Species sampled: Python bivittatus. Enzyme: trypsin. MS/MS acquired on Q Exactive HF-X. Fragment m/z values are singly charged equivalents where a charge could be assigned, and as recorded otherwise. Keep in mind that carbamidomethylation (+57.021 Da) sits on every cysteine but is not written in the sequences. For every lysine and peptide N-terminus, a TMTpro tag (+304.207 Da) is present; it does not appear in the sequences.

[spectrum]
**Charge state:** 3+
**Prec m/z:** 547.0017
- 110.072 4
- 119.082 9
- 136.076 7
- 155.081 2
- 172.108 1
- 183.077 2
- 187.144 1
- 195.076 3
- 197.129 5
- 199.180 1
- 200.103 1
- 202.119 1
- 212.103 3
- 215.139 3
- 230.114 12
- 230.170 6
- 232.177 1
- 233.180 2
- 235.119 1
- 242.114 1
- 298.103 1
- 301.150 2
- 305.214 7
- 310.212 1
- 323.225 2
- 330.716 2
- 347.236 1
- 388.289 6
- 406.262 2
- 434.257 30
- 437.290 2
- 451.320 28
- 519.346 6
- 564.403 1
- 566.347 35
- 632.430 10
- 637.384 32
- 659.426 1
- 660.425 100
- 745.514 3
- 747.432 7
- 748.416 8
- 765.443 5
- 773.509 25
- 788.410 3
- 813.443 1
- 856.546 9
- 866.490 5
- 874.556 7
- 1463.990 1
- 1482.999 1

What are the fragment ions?
451.320 is y1 +K; 566.347 is y2 +D; 637.384 is y3 +A; 765.443 is y4 +Q; 866.490 is y5 +T; 434.257 is b1 +Q[Deamidated]; 660.425 is b3 +LL; 773.509 is b4 +I; 874.556 is b5 +T; 747.432 is y4-18; 748.416 is y4-17; 856.546 is b5-18; 406.262 is a1; 519.346 is a2; 632.430 is a3; 745.514 is a4; 172.108 is int. QA-28; 187.144 is int. IT-28; 197.129 is int. IT-18; 200.103 is int. QA; 202.119 is int. TQ-28; 212.103 is int. TQ-18; 215.139 is int. IT; 230.114 is int. TQ; 301.150 is int. TQA; 305.214 is intact tag

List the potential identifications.
Q[Deamidated]LLITQADK
Confidence in the match: very high, 99%
Not ruled out: none in contention